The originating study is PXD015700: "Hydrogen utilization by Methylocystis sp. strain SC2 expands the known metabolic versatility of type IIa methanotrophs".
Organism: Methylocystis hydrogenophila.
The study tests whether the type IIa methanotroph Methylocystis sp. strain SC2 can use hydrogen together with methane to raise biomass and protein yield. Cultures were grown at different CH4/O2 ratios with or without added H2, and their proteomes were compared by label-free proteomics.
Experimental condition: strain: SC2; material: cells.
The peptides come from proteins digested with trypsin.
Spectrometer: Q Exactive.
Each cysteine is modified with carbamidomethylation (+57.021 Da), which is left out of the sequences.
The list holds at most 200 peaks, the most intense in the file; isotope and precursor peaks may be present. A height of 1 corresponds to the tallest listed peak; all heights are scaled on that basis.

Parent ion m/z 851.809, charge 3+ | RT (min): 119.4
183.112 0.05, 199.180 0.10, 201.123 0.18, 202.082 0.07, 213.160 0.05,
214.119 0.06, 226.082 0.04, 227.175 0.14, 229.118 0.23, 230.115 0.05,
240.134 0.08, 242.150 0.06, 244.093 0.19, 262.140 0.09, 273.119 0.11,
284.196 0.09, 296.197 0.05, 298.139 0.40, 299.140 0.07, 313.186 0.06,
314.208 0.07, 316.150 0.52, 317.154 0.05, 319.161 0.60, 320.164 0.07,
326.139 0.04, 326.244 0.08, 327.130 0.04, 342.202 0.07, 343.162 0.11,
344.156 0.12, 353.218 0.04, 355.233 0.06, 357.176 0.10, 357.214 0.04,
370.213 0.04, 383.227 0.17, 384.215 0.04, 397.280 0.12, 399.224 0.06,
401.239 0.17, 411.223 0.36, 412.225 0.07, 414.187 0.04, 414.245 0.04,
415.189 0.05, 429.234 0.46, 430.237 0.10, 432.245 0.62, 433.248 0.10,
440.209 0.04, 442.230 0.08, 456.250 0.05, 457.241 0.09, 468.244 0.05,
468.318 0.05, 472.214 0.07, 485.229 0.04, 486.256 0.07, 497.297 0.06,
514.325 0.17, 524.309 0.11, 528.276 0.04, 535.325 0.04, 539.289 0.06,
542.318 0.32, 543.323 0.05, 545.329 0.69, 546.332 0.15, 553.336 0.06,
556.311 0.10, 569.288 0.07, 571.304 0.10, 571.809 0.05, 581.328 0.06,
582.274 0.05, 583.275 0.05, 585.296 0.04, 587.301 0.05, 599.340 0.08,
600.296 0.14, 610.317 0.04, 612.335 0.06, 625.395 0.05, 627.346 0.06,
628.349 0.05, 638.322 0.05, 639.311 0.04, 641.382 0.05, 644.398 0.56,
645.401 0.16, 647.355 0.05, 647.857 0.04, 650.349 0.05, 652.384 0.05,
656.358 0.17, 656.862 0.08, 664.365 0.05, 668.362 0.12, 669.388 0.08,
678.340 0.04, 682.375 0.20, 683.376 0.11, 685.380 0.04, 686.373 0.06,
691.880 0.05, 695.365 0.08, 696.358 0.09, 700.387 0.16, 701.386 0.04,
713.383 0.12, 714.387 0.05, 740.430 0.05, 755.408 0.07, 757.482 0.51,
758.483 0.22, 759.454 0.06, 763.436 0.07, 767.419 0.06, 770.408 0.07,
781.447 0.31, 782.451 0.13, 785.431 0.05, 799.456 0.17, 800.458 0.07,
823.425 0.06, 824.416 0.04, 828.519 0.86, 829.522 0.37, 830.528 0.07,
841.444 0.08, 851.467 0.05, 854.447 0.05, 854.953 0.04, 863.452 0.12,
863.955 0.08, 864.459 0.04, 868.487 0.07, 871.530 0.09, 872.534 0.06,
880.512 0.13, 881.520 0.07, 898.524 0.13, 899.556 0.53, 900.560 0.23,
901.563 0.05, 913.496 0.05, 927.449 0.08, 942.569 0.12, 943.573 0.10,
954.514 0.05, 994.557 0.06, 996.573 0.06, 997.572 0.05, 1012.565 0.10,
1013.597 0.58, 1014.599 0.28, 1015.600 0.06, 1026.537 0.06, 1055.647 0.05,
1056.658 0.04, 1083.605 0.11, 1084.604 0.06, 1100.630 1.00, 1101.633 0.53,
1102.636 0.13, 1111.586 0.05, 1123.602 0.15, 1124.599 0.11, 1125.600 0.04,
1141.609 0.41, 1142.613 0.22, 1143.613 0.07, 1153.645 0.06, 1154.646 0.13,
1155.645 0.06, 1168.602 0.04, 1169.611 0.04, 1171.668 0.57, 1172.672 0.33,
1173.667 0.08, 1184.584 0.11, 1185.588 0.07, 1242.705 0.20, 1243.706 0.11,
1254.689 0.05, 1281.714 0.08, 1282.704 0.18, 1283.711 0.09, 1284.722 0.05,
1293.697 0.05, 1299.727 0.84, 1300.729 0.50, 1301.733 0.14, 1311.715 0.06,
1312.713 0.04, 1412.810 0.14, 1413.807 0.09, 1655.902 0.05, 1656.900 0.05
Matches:
* LDSLLGTVVNELGAASNAALVIIGDK, probability 0.99
PTMs: none | Backbone bonds with an ion: 23 of 25 | Precursor neutral mass: 2552.405 Da | Stretches of unproven order: L1-D2, D25-K26
Ion assignments:
ion	m/z
internal-LL-28	199.180
a(2)	201.123
internal-SN	202.082
internal-LV	213.160
internal-VN	214.119
internal-NE-18	226.082
internal-LL	227.175
b(2)	229.118
internal-AAS	230.115
internal-LGA	242.150
internal-NE	244.093
y(2)	262.140
internal-ASN	273.119
internal-LLG	284.196
internal-SLL-18	296.197
b(3)-18	298.139
b(3)-18+i	299.140
internal-VVN	313.186
internal-SLL	314.208
b(3)	316.150
b(3)+i	317.154
y(3)	319.161
y(3)+i	320.164
internal-LVI	326.244
internal-VNE	343.162
internal-AASN	344.156
internal-AALV	355.233
internal-NEL	357.176
internal-GTVV	357.214
internal-ALVI	397.280
internal-IIGD	399.224
a(4)	401.239
b(4)-18	411.223
b(4)-18+i	412.225
b(4)	429.234
b(4)+i	430.237
y(4)	432.245
y(4)+i	433.248
internal-VVNE	442.230
a(5)	514.325
b(5)-18	524.309
b(5)	542.318
b(5)+i	543.323
y(5)	545.329
y(5)+i	546.332
b(6)-18	581.328
b(6)	599.340
y(6)	644.398
y(6)+i	645.401
b(7)-18	682.375
b(7)-18+i	683.376
b(7)	700.387
b(7)+i	701.386
y(7)	757.482
y(7)+i	758.483
b(8)-18	781.447
b(8)-18+i	782.451
b(8)	799.456
b(8)+i	800.458
y(8)	828.519
y(8)+i	829.522
y(8)+2i	830.528
b(9)-18	880.512
b(9)-18+i	881.520
b(9)	898.524
y(9)	899.556
y(9)+i	900.560
y(9)+2i	901.563
b(10)-18	994.557
y(10)-17	996.573
y(10)-17+i	997.572
b(10)	1012.565
y(10)	1013.597
y(10)+i	1014.599
y(10)+2i	1015.600
y(11)-17	1083.605
y(11)-17+i	1084.604
y(11)	1100.630
y(11)+i	1101.633
y(11)+2i	1102.636
b(11)-18	1123.602
b(11)-18+i	1124.599
b(11)-18+2i	1125.600
b(11)	1141.609
b(11)+i	1142.613
b(11)+2i	1143.613
y(12)-17	1154.646
y(12)-17+i	1155.645
y(12)	1171.668
y(12)+i	1172.672
y(12)+2i	1173.667
y(13)	1242.705
y(13)+i	1243.706
b(12)	1254.689
y(14)-18	1281.714
y(14)-17	1282.704
y(14)-17+i	1283.711
y(14)-17+2i	1284.722
b(13)-18	1293.697
y(14)	1299.727
y(14)+i	1300.729
y(14)+2i	1301.733
b(13)	1311.715
b(13)+i	1312.713
y(15)	1412.810
y(15)+i	1413.807
y(17)	1655.902
y(17)+i	1656.900